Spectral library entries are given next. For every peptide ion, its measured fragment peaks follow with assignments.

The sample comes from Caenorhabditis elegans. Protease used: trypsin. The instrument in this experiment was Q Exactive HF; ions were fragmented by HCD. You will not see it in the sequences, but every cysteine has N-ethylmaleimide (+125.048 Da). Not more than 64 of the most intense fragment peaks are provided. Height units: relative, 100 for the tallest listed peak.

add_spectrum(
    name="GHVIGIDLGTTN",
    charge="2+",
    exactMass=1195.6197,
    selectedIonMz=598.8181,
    productMz=[84.045, 84.081, 86.097, 87.056, 97.198, 110.072, 116.071, 120.081, 129.102, 130.086, 133.061, 136.076, 147.113, 157.097, 167.093, 178.061, 185.092, 195.088, 197.128, 199.072, 201.123, 203.103, 209.129, 211.144, 214.118, 215.139, 216.098, 217.082, 229.118, 229.154, 234.108, 242.113, 254.150, 256.165, 266.161, 270.181, 282.145, 286.140, 287.098, 294.156, 299.135, 326.117, 335.156, 353.182, 353.218, 356.156, 357.213, 371.191, 374.167, 385.208, 399.224, 407.241, 425.185, 456.281, 464.262, 484.277, 549.350, 577.346, 692.373, 749.392, 805.456, 862.478, 945.517, 963.526],
    rel=[9, 28, 82, 12, 6, 12, 15, 15, 36, 8, 81, 9, 22, 7, 9, 9, 14, 63, 9, 7, 13, 12, 10, 8, 5, 28, 15, 24, 13, 8, 69, 10, 14, 7, 6, 9, 6, 49, 5, 68, 12, 17, 5, 6, 7, 9, 32, 6, 7, 100, 6, 20, 31, 13, 19, 27, 8, 27, 42, 6, 17, 21, 13, 12],
    assignment=["", "", "L/I immonium", "N immonium", "", "H immonium", "", "", "", "", "y1", "", "", "", "a2", "", "int. TT-H2O", "b2", "", "", "int. ID-CO", "int. TT", "", "", "", "", "y2-H2O", "y2-NH3", "int. ID", "", "y2", "", "", "", "a3", "int. VIG", "", "int. GID", "", "b3", "", "", "y3", "", "", "", "", "", "y4-H2O", "", "int. IGID", "b4", "", "", "b5", "", "a6", "b6", "b7", "", "b8", "b9", "b10-H2O", "b10"]
)
ID confidence: 99%

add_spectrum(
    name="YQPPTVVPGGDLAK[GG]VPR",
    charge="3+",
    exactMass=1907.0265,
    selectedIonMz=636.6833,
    productMz=[136.076, 147.113, 175.119, 176.038, 181.061, 181.097, 187.108, 199.180, 201.123, 213.160, 215.103, 217.082, 227.175, 229.118, 249.160, 258.076, 258.145, 261.144, 272.172, 275.103, 276.155, 277.155, 280.166, 292.129, 296.160, 298.176, 327.130, 342.711, 351.203, 367.234, 371.240, 376.222, 395.229, 397.245, 399.253, 407.195, 466.303, 494.297, 501.962, 514.193, 539.642, 539.977, 562.315, 593.260, 613.378, 642.288, 684.415, 686.351, 706.344, 728.407, 728.908, 771.331, 785.420, 797.499, 808.960, 820.420, 821.370, 856.384, 922.418, 933.507, 1026.570, 1123.623, 1201.501, 1222.692],
    rel=[96, 9, 7, 7, 6, 53, 35, 6, 12, 8, 8, 6, 7, 9, 7, 6, 6, 6, 26, 17, 6, 17, 6, 38, 8, 11, 15, 8, 6, 6, 18, 13, 29, 8, 5, 10, 16, 60, 6, 9, 5, 7, 36, 37, 32, 6, 38, 8, 18, 17, 21, 6, 6, 14, 100, 34, 16, 6, 12, 6, 14, 93, 7, 9],
    assignment=["Y immonium", "", "y1", "", "", "", "", "", "int. TV", "", "", "", "", "int. DL", "", "", "", "", "y2", "b2-NH3", "", "", "int. PTV-H2O", "b2", "int. PPT", "int. PTV", "int. PGGD", "y5++", "", "", "y3", "", "int. PPTV", "int. PTVV", "y6++", "", "", "int. PPTVV", "", "", "y15+++", "y15+++ isotope", "y10++", "", "y4", "", "y5", "b6", "", "", "", "", "b7", "y6", "y15++", "", "", "", "", "", "y9", "y10", "", "y11"]
)
ID confidence: 99%

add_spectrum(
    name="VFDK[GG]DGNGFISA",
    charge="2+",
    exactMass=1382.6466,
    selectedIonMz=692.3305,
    productMz=[97.198, 120.081, 129.102, 136.076, 159.076, 173.128, 177.087, 177.102, 185.165, 201.123, 205.097, 213.160, 217.082, 219.149, 233.128, 233.165, 247.144, 261.123, 290.171, 298.139, 358.174, 362.171, 389.251, 473.201, 484.217, 505.241, 516.233, 524.745, 525.238, 533.751, 538.745, 575.315, 604.310, 643.331, 662.314, 688.398, 719.335, 733.326, 803.331, 803.423, 820.359, 830.343, 831.327, 846.411, 848.353, 890.399, 930.397, 932.469, 943.426, 944.412, 947.423, 961.442, 978.394, 995.422, 1049.472, 1059.455, 1066.496, 1076.481, 1077.468, 1094.491, 1137.516, 1160.583, 1190.557, 1207.575],
    rel=[5, 78, 7, 4, 11, 8, 100, 4, 18, 26, 4, 9, 6, 54, 4, 5, 22, 6, 11, 5, 5, 6, 7, 4, 4, 6, 4, 5, 14, 19, 3, 15, 5, 4, 4, 5, 9, 5, 3, 7, 6, 6, 8, 3, 13, 4, 5, 6, 4, 4, 11, 5, 4, 6, 4, 6, 4, 11, 16, 32, 4, 8, 5, 6],
    assignment=["", "F immonium", "", "", "y2-H2O", "int. IS-CO", "y2", "int. GF-CO", "", "int. IS", "int. GF", "", "", "a2", "", "", "b2", "", "y3", "", "int. DK[GG]", "b3", "", "int. DK[GG]D", "", "int. FDK[GG]", "", "", "", "", "b9-H2O++", "", "b4", "", "", "", "b5", "", "", "", "", "", "", "", "", "b7", "b8-NH3", "", "", "", "b8", "", "", "", "", "", "a9", "b9-H2O", "b9-NH3", "b9", "y10", "", "b10-NH3", "b10"]
)
ID confidence: 99%